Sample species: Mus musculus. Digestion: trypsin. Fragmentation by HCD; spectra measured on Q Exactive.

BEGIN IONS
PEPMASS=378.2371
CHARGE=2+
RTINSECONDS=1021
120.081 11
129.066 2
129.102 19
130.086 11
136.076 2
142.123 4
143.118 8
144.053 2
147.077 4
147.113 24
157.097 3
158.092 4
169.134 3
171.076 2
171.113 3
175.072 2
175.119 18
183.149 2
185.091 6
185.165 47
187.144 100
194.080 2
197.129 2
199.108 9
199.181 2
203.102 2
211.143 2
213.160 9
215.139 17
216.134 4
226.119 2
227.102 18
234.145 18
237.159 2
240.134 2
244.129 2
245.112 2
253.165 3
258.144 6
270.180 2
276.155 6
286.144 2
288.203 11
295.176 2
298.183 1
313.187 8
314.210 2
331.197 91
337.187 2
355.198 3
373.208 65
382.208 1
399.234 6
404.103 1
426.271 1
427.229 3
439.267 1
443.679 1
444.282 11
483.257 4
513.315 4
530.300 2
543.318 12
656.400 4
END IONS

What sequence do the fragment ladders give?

Precursor m/z 378.2371 at 2+ works out to 754.460 Da neutral mass.

We read the y series from the C-terminus, starting from water plus a proton (19.018):
y1 147.113: +128.095 = K
y2 276.155: +129.042 = E
y3 373.208: +97.053 = P
y5 543.318: +170.110 = a mass that would fit A + V, or G + L/I
y6 656.400: +113.082 = L/I
Delta (MH+ - last y): 99.07 = V

b ions in order from the N-terminus, measured from a proton (1.007):
b2 213.160: +212.153 = a mass that would fit L/I + V
b3 270.180: +57.020 = G

Joining the ladders at b 270.180 and y 373.208: 113.09 = L/I

For the matched peptide, VIGIPEK, the calculated mass is 754.459 Da. The mass differences alone cannot distinguish L from I.

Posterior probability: 99%
Peak assignments:
  147.11 y1
  276.16 y2
  373.21 y3
  543.32 y5
  656.40 y6
  213.16 b2
  270.18 b3
  129.10 y1-H2O
  130.09 y1-NH3
  258.14 y2-H2O
  355.20 y3-H2O
  185.17 a2